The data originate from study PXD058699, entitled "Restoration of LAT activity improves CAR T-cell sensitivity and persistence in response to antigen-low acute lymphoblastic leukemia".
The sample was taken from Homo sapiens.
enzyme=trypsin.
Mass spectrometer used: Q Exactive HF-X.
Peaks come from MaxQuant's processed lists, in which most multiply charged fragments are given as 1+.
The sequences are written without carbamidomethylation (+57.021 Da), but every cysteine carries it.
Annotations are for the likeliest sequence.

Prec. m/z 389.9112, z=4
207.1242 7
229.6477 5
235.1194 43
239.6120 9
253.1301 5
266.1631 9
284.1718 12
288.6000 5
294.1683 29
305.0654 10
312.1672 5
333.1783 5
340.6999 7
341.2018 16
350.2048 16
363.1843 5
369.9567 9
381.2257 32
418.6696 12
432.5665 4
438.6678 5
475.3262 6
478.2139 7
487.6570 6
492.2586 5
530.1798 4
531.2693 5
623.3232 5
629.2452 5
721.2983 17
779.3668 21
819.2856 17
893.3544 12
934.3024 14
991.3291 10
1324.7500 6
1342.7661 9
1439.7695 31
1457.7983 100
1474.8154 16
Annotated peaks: 284.17 y(2), 381.23 y(3), 623.32 y(6), 312.17 y(6)++, 294.17 b(2), 288.60 b(4)++, 819.29 b(6), 934.30 b(7), 991.33 b(8), 266.16 y(2)-H2O, 492.26 y(4)-NH3, 478.21 b(4)-H3PO4, 239.61 b(4)-H3PO4++, 721.30 b(6)-H3PO4, 418.67 b(7)-H3PO4++, 893.35 b(8)-H3PO4, 487.66 b(8)-NH3++
Peptide candidates: {"RHS[+79.9663]DENDGGQPHK": "99%"}
Calculated monoisotopic mass: 1555.6165 Da; Share of listed intensity explained: 38%; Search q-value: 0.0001; From protein: Nuclear cap-binding protein subunit 1 (NCBP1, Q09161); Position in protein: 5-17; Taxon: Homo sapiens; Neutral mass: 1555.616 Da; Residues whose order the peaks leave open: R1-H2, S3-D4, E5-N6, G9-Q10, H12-K13